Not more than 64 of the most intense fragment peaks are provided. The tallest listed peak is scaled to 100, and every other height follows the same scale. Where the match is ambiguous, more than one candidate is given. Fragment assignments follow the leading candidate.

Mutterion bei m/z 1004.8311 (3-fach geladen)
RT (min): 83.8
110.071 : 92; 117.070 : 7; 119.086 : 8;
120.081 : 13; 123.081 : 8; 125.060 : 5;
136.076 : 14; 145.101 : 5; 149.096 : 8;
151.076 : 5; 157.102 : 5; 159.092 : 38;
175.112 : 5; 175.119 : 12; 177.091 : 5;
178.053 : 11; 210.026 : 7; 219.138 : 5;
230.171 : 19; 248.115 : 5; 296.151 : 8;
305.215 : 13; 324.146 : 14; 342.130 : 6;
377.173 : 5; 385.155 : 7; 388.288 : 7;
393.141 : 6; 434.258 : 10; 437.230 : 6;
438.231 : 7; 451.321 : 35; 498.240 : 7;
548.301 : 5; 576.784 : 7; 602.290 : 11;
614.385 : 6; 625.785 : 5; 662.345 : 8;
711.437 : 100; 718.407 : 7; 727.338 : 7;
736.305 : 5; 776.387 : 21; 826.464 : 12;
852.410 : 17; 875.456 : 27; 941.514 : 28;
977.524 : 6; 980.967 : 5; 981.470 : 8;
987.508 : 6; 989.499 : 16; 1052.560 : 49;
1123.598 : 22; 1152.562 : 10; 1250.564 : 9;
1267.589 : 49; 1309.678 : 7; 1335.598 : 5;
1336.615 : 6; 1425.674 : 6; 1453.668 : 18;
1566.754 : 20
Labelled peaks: {"y1": 451.321, "y2": 614.385, "y3": 711.437, "y4": 826.464, "y6": 1052.560, "y7": 1123.598, "y8": 1309.678, "b1": 434.258, "b2": 548.301, "b3": 662.345, "b4": 776.387, "b5": 875.456, "b6": 989.499, "b7": 1152.562, "b8": 1267.589, "b9": 1453.668, "b10": 1566.754, "b11^2+": 852.410, "b13^2+": 980.967, "b8-NH3": 1250.564, "a9": 1425.674, "int(HW-CO)": 296.151, "int(HW)": 324.146, "int(PED)": 342.130, "int(NYD)": 393.141, "int(WIH)": 437.230, "imm(H)": 110.071, "imm(Y)": 136.076, "imm(W)": 159.092, "whole tag": 305.215, "b13^2+ isotope": 981.470}
Peptide: [+304.2071]-ENNNVNYDWIHWAPEDPYK[+304.2071]
Chance of being right: 0.99
Error: +0.5 ppm; Bonds covered: 17 of 18; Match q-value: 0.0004; Residues whose order the peaks leave open: P14-E15

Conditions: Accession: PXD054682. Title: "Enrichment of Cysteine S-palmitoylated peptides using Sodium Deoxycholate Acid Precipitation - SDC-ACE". Organisms in this study: Acyrthosiphon pisum and Mus musculus. The sample: material: tissue membrane protein fraction (pooled TMT mix of six tissues); tmt channels: kidney, heart, brain, liver, brown adipose tissue, white adipose tissue (2 replicates each), tissue mixture; extract: SDC-ACE enriched de-palmitoylated peptides; method: TMTpro labelling, high pH RP fractionation, Orbitrap Exploris 480, HCD; fraction: high pH fraction 04. Protease: trypsin. The peptide ions were fragmented by HCD.